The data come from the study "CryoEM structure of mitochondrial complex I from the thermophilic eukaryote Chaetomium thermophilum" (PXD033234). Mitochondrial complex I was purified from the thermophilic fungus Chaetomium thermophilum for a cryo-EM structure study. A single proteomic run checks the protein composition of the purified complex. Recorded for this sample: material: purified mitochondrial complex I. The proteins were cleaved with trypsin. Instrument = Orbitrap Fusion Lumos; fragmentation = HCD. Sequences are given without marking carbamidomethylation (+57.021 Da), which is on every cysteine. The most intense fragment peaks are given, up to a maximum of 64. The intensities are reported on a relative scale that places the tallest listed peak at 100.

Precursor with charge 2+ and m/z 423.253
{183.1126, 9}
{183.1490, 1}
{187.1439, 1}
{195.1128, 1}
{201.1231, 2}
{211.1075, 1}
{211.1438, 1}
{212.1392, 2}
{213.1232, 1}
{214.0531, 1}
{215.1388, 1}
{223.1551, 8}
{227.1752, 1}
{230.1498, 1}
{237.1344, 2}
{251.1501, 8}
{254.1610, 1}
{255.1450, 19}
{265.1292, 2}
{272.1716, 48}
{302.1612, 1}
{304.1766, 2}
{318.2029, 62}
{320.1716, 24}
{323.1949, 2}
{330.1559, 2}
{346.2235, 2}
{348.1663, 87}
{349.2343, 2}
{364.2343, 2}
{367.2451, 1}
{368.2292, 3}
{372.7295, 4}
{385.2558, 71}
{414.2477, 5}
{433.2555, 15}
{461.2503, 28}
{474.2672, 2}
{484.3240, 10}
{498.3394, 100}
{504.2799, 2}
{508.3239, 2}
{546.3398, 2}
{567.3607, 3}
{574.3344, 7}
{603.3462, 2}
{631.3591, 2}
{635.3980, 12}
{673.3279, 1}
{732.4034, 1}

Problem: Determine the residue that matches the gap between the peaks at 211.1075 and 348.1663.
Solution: The residue matching the gap of 137.0588 is histidine (H), residue mass 137.0589.

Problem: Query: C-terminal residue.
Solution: It is arginine (R).

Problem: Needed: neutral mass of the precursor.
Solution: 844.491 Da, calculated as (m/z − 1.00728) × 2.

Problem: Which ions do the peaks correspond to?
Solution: 272.1716 y2 +PR, 385.2558 y3 +L, 498.3394 y4 +L, 635.3980 y5 +H, 318.2029 y5++, 211.1075 b2 +[-17.0265]-QV, 348.1663 b3 +H, 461.2503 b4 +L, 574.3344 b5 +L, 254.1610 y2-H2O, 255.1450 y2-NH3, 367.2451 y3-H2O, 368.2292 y3-NH3, 330.1559 b3-H2O, 183.1126 a2, 320.1716 a3, 433.2555 a4, 546.3398 a5, 414.2477 precursor-H2O++, 183.1490 LP-CO internal, 211.1438 LP internal, 223.1551 HL-CO internal, 227.1752 LL internal, 237.1344 VH internal, 251.1501 HL internal, 364.2343 HLL internal

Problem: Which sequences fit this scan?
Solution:
1) [-17.0265]-QVHLLPR (confidence 0.99)

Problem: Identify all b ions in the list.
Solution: b2, b3, b4 and b5.

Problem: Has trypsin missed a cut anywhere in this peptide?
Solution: It has none.

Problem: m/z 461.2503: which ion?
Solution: The annotation at m/z 461.2503 is b4, which stands for the first 4 residues (QVHL), charge 1+.

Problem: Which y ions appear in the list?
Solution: y2, y3, y4 and y5.